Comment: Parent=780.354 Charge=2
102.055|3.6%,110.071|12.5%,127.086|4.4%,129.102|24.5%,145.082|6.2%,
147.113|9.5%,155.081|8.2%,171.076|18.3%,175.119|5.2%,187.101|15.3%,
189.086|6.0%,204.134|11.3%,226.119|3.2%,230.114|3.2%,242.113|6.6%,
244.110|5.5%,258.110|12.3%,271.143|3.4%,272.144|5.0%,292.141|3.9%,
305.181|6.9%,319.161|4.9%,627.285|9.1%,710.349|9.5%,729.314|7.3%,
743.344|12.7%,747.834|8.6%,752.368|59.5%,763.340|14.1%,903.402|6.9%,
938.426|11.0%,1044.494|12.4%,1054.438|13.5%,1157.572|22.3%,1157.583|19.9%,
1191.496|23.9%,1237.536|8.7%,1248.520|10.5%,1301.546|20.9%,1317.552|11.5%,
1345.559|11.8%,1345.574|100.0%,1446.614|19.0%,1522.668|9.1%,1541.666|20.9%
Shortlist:
- ITPGHDQNDYNTGK [0.99]
PTMs: none
Calculated mass: 1558.7012 Da
Matched intensity: 39%
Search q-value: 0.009
Observed mass: 1558.693 Da
Stretches of unproven order: D6-N11
Identified fragments: imm. H = 110.071 | y1-H2O = 129.102 | y1 = 147.113 | y2 = 204.134 | internal-PGH = 292.141 | y3 = 305.181 | y9 = 1054.438 | y10 = 1191.496 | b11-H2O = 1237.536 | y11 = 1248.520 | y12 = 1345.574 | y13 = 1446.614

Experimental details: Proteolysis: trypsin.